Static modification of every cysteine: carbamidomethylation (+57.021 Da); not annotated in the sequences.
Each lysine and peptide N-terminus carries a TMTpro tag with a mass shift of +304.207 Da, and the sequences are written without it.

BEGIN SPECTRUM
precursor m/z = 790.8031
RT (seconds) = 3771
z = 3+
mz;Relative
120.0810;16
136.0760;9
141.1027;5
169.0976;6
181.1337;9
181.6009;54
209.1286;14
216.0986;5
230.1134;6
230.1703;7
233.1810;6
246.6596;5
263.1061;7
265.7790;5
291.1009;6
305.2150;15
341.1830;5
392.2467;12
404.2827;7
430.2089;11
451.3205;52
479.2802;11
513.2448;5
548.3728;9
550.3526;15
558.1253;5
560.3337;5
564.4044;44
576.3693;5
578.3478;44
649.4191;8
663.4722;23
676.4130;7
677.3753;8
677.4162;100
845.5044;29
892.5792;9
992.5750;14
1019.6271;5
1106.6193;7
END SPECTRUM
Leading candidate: SSVVPAFNTGTITQVIK
Assignment confidence: confident
Mods: only the fixed ones
Formula: C95[13C]14H182N22[15N]4O31
Mass error: +2.5 ppm
Backbone bonds with an ion: 11 of 16
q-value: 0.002
Protein: AP-1 complex subunit gamma-1 (Ap1g1, P22892)
Termini: one end was not made by the enzyme
Fragment assignments:
120.08,Imm-F
141.10,int. PA-CO
169.10,int. PA
216.10,int. NT
230.11,int. TQ
305.22,tag ion
392.25,b1
430.21,int. PAFN
451.32,y1
479.28,b2
550.35,a3
560.33,b3-H2O
564.40,y2
578.35,b3
649.42,a4
663.47,y3
677.42,b4
845.50,b6
892.58,y5
992.58,b7
1106.62,b8

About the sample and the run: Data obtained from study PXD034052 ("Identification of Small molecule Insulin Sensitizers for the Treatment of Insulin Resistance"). Derived from Mus musculus. Conditions of this sample: multiplex: pooled TMTpro-16plex channels of mixed experimental conditions. Cleaved with trypsin. Fragment spectra were generated by HCD and measured on Orbitrap Eclipse.